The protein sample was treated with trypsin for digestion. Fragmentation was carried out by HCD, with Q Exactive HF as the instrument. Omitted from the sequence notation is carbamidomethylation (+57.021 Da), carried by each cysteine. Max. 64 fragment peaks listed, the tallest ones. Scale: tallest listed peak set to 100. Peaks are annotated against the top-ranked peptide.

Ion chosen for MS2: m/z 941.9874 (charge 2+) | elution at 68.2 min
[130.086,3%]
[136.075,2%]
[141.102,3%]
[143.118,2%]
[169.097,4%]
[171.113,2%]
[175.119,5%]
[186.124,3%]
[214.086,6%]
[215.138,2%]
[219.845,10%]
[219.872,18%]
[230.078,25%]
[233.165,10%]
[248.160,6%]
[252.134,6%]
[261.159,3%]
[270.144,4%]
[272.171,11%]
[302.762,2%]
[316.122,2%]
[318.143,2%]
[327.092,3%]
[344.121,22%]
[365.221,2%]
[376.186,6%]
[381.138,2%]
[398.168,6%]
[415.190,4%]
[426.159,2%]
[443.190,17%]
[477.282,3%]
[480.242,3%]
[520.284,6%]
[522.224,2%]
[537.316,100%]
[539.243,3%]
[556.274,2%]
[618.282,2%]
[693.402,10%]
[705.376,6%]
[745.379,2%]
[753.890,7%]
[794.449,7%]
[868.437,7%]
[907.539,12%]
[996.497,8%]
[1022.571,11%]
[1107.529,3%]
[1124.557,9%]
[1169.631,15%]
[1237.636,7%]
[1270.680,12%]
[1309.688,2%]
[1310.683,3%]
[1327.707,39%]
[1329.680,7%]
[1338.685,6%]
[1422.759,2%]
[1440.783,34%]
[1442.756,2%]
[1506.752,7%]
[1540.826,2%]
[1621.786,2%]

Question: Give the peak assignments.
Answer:
537.316 y(5)
1327.707 y(13)
1440.783 y(14)
230.078 b(2)
344.121 b(3)
443.190 b(4)
1169.631 y(11)
1270.680 y(12)
907.539 y(9)
1022.571 y(10)
272.171 y(2)
693.402 y(7)
794.449 y(8)
520.284 y(5)-NH3
376.186 internal FDL
175.119 y(1)
169.097 internal PA
327.092 b(3)-NH3
539.243 b(5)-NH3
141.102 internal PA-CO
1310.683 y(13)-NH3
1309.688 y(13)-H2O
316.122 a(3)
556.274 b(5)
426.159 b(4)-NH3
171.113 internal LG
365.221 internal VPPA
143.118 internal LG-CO
215.138 internal LT

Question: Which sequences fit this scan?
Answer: DNNVLGTFDLTGVPPAPR - 99%

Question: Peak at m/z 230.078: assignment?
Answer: Ion b(2) is the peak at m/z 230.078: the first 2 residues (DN), charge 1+.